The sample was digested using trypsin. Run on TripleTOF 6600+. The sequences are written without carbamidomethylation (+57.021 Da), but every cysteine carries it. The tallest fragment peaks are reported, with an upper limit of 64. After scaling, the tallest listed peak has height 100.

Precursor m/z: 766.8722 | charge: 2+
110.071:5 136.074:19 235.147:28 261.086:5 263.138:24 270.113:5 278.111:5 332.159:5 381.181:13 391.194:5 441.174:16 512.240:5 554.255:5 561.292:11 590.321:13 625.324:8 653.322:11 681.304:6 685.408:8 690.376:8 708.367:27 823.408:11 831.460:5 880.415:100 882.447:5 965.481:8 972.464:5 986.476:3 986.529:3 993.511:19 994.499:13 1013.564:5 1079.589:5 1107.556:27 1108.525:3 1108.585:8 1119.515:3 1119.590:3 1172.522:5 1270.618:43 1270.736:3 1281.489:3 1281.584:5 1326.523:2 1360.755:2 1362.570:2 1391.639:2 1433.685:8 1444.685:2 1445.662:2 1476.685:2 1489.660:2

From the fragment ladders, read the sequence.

The precursor sits at m/z 766.8722 with charge 2+, so the neutral mass is 1531.730 Da.

y series (read from the C-terminus; start 19.018, water plus a proton):
y? 561.292: +542.274 = a gap (residues unknown)
y? 708.367: +147.075 = F
y? 823.408: +115.041 = D
y? 880.415: +57.007 = G
y? 993.511: +113.096 = L/I
y? 1107.556: +114.045 = N
y? 1270.618: +163.062 = Y
y? 1433.685: +163.067 = Y
Going from the last y ion to the whole peptide (MH+): 99.05 = V

Take a proton (1.007) as the start and read the b series from the N-terminus:
b2 263.138: +262.131 = tentatively V + Y, order unknown
b? 653.322: +390.184 = a gap (residues unknown)
b? 1172.522: +519.200 = a gap (residues unknown)
End of the b ladder to MH+ - H2O: 342.20 = a gap (residues unknown)

Given the precursor mass, the b ion at 1172.522 and the y ion at 561.292 break bonds that are 200.07 apart: tentatively A + E, order unknown

That gives VYYNLGDF{200.07}{342.20}; these steps do not settle the rest. Any L could be I.

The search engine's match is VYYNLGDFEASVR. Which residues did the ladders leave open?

200.07 = EA (calculated 200.080)
342.20 = SVR (calculated 342.202)
Calculated mass 1531.731 Da; observed 1531.730 Da.

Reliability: high
Fragment annotation: 561.292: y(5); 708.367: y(6); 823.408: y(7); 880.415: y(8); 993.511: y(9); 1107.556: y(10); 1270.618: y(11); 1433.685: y(12); 263.138: b(2); 653.322: b(5); 972.464: b(8); 1172.522: b(10); 235.147: a(2); 136.074: imm. Y